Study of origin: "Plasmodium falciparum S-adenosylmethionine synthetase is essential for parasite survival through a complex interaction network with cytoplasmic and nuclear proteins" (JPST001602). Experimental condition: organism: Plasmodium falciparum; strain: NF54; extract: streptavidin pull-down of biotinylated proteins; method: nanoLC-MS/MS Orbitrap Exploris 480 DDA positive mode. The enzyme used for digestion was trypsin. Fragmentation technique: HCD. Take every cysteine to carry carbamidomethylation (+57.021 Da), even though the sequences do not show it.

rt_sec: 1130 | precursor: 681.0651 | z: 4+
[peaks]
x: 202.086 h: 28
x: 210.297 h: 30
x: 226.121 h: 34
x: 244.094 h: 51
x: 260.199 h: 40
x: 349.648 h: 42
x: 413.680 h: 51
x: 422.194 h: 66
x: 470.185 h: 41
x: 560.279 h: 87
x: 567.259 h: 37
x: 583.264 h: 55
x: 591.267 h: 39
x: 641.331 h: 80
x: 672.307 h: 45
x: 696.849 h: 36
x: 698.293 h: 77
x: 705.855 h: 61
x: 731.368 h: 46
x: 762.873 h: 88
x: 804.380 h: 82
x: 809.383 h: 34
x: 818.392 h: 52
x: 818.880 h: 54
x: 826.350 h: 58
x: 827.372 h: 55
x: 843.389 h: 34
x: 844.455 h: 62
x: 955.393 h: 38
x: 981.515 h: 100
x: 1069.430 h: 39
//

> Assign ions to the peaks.
244.09 is internal DQ | 260.20 is y(2) | 349.65 is b(6)(2+) | 413.68 is b(7)(2+) | 470.19 is b(4) | 583.26 is b(5) | 641.33 is y(11)(2+) | 696.85 is y(12)-H2O(2+) | 698.29 is b(6) | 705.86 is y(12)(2+) | 731.37 is y(6) | 762.87 is y(13)(2+) | 818.39 is y(14)-NH3(2+) | 826.35 is b(7) | 844.46 is y(7) | 981.52 is y(8) | 1069.43 is b(9)

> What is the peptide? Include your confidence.
MNSHIDQQDQNESNVHLNNENIK, 0.99

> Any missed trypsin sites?
None were missed.

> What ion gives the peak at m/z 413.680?
The ion b(7)(2+) gives the peak at m/z 413.680; it corresponds to the first 7 residues (MNSHIDQ), charge 2+.